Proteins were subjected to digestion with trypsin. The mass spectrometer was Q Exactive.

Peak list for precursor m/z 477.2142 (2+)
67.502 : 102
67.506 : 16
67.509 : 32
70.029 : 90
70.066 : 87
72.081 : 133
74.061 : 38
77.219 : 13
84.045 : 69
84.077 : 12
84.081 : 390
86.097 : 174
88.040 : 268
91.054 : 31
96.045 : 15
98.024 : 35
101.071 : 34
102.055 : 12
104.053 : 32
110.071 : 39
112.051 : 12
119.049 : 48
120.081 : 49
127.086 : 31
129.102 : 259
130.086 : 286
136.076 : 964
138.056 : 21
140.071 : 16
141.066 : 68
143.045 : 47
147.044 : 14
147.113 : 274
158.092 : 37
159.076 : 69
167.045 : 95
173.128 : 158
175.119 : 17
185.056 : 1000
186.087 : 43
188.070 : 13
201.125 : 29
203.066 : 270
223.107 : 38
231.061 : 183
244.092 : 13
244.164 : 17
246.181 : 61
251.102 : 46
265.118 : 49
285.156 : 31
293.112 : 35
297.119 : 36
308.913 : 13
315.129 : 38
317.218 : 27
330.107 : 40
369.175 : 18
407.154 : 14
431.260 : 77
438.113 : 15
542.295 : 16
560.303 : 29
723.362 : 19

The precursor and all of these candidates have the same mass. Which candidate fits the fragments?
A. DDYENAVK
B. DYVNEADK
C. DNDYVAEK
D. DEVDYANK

Pick A, DDYENAVK. b and y ions matched to peaks: 7 for A, 1 for B, 1 for C and 1 for D.

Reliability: 0.99
Fragment ions:
147.11 y1
246.18 y2
317.22 y3
431.26 y4
560.30 y5
723.36 y6
231.06 b2
129.10 y1-H2O
130.09 y1-NH3
542.30 y5-H2O
88.04 a1
203.07 a2
158.09 internal-NA-CO
186.09 internal-NA
244.09 internal-EN
265.12 internal-YE-CO
285.16 internal-NAV
293.11 internal-YE
297.12 internal-ENA-H2O
315.13 internal-ENA
407.15 internal-YEN
72.08 imm(V)
84.05 imm(E-H2O)
84.08 imm(K-NH3)
102.06 imm(E)
136.08 imm(Y)